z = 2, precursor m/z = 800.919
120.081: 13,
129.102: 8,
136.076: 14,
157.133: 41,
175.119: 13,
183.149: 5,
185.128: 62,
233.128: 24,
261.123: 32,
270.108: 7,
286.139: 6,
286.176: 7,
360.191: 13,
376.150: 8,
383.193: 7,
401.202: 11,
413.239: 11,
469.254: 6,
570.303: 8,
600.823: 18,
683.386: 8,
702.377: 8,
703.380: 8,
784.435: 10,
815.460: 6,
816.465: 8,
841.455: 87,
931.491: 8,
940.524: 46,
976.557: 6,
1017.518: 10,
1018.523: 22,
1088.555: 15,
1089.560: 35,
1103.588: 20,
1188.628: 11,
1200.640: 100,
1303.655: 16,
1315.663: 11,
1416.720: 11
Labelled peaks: y1 (175.119); y3 (469.254); y4 (570.303); y5 (683.386); y6 (784.435); y7 (841.455); y8 (940.524); y10 (1200.640); y10^2 (600.823); y11 (1315.663); y12 (1416.720); b2 (185.128); b3 (286.176); b4 (401.202); b4-H2O (383.193); a2 (157.133); internal P[+15.9949]F-CO (233.128); internal P[+15.9949]F (261.123); internal P[+15.9949]FV (360.191); internal DP[+15.9949]F (376.150); F immonium (120.081)
Match: IATDP[+15.9949]FVGTLTFFR
Reliability: about even, 40%

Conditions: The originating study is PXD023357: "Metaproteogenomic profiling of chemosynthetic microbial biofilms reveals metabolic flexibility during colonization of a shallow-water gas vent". Conditions of this sample: organism: microbial mat metagenome (Epsilon- and Gammaproteobacteria); material: filamentous microbial biofilm; setting: shallow-water marine gas vent, about 3 m depth; extract: total protein, Laemmli buffer and urea, in-gel trypsin digest; method: label-free nanoLC-MS/MS, C18, Q Exactive HF, data-dependent acquisition. The peptides result from digestion with trypsin.